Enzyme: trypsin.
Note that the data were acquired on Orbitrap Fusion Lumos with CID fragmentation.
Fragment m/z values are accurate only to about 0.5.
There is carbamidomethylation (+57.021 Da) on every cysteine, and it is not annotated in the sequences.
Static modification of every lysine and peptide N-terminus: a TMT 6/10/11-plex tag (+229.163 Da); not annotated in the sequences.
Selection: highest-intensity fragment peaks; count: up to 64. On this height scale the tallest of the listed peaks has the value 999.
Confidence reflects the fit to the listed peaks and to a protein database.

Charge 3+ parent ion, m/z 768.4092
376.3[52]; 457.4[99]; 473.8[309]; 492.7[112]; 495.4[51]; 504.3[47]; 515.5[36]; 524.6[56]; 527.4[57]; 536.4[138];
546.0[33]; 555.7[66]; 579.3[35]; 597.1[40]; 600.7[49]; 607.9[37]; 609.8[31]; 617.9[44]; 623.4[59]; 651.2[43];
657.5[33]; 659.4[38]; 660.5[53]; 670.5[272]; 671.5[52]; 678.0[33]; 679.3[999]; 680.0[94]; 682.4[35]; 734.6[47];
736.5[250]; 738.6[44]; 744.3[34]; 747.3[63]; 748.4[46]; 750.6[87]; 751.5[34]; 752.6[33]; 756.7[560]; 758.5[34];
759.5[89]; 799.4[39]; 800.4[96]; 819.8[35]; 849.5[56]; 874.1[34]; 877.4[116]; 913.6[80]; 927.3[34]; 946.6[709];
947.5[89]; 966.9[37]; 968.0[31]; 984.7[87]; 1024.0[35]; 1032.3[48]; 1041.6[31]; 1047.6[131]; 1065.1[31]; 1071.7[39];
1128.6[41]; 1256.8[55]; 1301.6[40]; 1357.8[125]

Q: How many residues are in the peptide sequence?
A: Peptide length = 19 residues.

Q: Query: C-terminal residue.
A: R (arginine).

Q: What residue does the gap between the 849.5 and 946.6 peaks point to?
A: The gap is 97.1, which matches proline (P), residue mass 97.1.

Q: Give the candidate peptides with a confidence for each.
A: EQLAELASGQTPPESFLTR (99%)

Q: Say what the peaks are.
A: b6++ 457.4 | y8++ 473.8 | b7++ 492.7 | y9++ 524.6 | y4 536.4 | y5 623.4 | y12++ 660.5 | b11-H2O++ 670.5 | b11++ 679.3 | b5 800.4 | y7 849.5 | b6 913.6 | y8 946.6 | y8 M+1 947.5 | b7 984.7 | y9 1047.6 | b18++ 1065.1 | b8 1071.7 | b9 1128.6 | b10 1256.8 | b11 1357.8

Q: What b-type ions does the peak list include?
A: b5, b6, b7, b8, b9, b10, b11 and b18.